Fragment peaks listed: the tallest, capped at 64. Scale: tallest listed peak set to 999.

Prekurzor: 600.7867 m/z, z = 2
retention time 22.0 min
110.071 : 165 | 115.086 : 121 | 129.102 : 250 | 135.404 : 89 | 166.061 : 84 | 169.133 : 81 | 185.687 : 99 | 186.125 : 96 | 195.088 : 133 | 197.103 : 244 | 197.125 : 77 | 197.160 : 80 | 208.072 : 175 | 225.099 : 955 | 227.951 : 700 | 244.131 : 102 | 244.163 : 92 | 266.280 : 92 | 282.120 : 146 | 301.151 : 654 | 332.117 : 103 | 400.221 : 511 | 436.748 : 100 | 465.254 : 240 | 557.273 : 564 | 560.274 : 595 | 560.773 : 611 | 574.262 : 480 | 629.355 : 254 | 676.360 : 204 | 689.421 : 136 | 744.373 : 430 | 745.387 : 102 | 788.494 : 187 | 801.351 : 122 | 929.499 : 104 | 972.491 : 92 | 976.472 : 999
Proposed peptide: SHGQDYLVGN[-17.0265]K 0.75 / something unlisted 0.25
Observed mass: 1199.559 Da
Matched peaks: 244.13: y2 | 301.15: y3 | 400.22: y4 | 676.36: y6 | 976.47: y9 | 557.27: y10++ | 225.10: b2 | 282.12: b3 | 801.35: b7 | 129.10: y1-H2O | 197.10: a2 | 195.09: internal HG | 110.07: Imm-H

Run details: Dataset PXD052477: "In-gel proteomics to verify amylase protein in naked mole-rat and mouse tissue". Species in the dataset: Mus musculus and Heterocephalus glaber. Experimental condition: extract: in-gel tryptic digest. The digestion used trypsin. Fragmentation: HCD; instrument: Orbitrap Exploris 480.